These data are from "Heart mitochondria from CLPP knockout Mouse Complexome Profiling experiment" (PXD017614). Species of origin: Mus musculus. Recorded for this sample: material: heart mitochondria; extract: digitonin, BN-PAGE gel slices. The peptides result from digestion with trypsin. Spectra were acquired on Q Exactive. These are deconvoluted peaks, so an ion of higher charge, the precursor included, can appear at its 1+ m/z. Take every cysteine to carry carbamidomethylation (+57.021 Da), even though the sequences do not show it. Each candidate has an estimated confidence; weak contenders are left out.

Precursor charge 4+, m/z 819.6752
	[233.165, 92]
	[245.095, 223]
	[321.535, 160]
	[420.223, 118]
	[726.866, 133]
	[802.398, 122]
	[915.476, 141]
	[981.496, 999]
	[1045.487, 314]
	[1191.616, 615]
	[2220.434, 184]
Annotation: none
Sequence: no peptide assigned
Measured neutral mass: 3274.672 Da